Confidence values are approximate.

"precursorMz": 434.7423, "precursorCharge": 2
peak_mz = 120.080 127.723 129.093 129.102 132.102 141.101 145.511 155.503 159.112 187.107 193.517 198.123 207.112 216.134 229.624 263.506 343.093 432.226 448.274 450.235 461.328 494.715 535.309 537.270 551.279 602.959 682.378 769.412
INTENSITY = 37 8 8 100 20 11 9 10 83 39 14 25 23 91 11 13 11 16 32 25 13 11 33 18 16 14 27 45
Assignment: VSFSKSTI [0.99]
Chemical formula: C39H65N9O13
Precursor mass error: -0.2 ppm
Explained intensity: 60%
Interpreted peaks:
imm F: 120.080
y1: 132.102
a2: 159.112
b2: 187.107
int. SK-18: 198.123
int. SK: 216.134
y4: 448.274
int. SFSK: 450.235
y5: 535.309
y6: 682.378
y7: 769.412

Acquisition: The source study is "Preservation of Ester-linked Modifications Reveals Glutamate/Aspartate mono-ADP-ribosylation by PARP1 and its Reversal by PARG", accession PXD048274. Species: Homo sapiens. The sample: strain: U2OS; material: cells; genotype: HPF1 knockout; treatment: hydrogen peroxide; dose: 2 mM; time: 10 min; extract: whole cell lysate, mono-ADP-ribose peptide enrichment. Proteolysis was carried out with trypsin. Recorded with HCD fragmentation (instrument: Orbitrap Fusion Lumos).